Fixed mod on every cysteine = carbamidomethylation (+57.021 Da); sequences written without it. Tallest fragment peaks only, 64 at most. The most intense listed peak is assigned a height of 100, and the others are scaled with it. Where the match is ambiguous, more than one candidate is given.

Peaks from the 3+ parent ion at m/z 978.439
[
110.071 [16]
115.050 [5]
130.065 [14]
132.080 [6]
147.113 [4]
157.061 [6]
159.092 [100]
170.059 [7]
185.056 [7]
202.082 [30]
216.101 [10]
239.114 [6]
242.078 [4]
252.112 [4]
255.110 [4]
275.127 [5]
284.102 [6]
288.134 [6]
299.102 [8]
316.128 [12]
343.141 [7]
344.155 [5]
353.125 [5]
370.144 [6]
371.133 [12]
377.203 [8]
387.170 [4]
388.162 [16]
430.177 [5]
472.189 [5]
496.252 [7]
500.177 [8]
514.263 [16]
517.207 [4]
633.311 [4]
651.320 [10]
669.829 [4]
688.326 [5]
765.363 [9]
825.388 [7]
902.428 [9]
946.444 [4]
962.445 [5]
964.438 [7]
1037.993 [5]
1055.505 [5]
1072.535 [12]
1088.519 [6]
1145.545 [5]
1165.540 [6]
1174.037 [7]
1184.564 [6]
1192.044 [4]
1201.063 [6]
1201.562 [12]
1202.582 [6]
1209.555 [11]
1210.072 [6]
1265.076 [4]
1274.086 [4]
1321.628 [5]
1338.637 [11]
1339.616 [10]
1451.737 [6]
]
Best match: SNWEAGNTFTCS[Formyl]VLHEGLHNHHTEK
How sure: toss-up, 40%
Competing matches: SNWEAGNTFT[Formyl]CSVLHEGLHNHHTEK (long shot, 25%); SNWEAGNT[Formyl]FTCSVLHEGLHNHHTEK (long shot, 25%)
The site of the modification is ambiguous.
Annotation (top candidate):
y1+ 147.113
y3+ 377.203
y4+ 514.263
y5+ 651.320
y6+ 765.363
y7+ 902.428
y9+ 1072.535
y10+ 1201.562
y11+ 1338.637
y11++ 669.829
y12+ 1451.737
b2+ 202.082
b3+ 388.162
b4+ 517.207
y4-H2O+ 496.252
y5-H2O+ 633.311
y9-NH3+ 1055.505
y10-NH3+ 1184.564
y11-NH3+ 1321.628
y22-NH3++ 1265.076
b2-NH3+ 185.056
b3-H2O+ 370.144
b3-NH3+ 371.133
b4-NH3+ 500.177
int. HT 239.114
int. HN 252.112
int. HH 275.127
int. WE-CO 288.134
int. WE 316.128
int. AGNT 344.155
int. WEA 387.170
immonium H 110.071
immonium W 159.092

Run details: Sample from Homo sapiens. Sample details: strain: MCF-7; material: cells; health: breast cancer cell line; extract: anti-Flag affinity purification. The peptides come from proteins digested with trypsin. Acquisition details: instrument Q Exactive, fragmentation HCD.